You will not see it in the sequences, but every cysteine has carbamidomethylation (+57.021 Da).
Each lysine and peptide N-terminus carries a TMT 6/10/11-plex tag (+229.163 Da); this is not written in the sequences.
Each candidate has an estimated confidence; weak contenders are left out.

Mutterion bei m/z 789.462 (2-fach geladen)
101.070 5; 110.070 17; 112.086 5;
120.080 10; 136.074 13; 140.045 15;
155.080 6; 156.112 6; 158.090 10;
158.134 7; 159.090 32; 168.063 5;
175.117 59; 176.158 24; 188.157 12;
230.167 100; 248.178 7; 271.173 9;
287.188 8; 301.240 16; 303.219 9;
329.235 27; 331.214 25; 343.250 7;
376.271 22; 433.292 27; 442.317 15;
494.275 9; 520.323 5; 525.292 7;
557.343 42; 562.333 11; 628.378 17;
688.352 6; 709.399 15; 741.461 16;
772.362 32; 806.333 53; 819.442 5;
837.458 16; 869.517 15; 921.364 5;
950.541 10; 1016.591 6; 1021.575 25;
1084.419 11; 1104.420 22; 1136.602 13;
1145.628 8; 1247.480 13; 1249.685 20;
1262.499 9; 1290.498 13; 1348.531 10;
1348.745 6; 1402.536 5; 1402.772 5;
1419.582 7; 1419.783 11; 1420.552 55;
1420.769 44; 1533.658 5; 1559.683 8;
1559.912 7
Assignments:
101.070 → Imm-Q
120.080 → Imm-F
230.167 → whole tag
301.240 → a1
329.235 → b1
376.271 → y1
433.292 → y2
442.317 → b2
557.343 → b3
562.333 → y3
628.378 → b4
709.399 → y4
741.461 → b5
819.442 → y5-H2O
837.458 → y5
869.517 → b6
950.541 → y6
1016.591 → b7
1021.575 → y7
1136.602 → y8
1145.628 → b8
1249.685 → y9
Suggested sequence: VLDAIQFEGK - 0.99
Formula: C67[13C]8H122N14[15N]2O20
Intensity explained: 41%
Organism: Nematostella vectensis
Order not fixed by the main ion series: none

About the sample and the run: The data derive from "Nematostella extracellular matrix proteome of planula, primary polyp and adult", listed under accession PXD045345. The sample comes from Nematostella vectensis. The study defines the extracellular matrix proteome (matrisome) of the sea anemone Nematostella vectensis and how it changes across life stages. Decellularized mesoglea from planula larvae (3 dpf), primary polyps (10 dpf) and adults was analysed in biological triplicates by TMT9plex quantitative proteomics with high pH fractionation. Recorded for this sample: material: decellularized mesoglea (extracellular matrix). Protease: trypsin. The measurements were made on Q Exactive.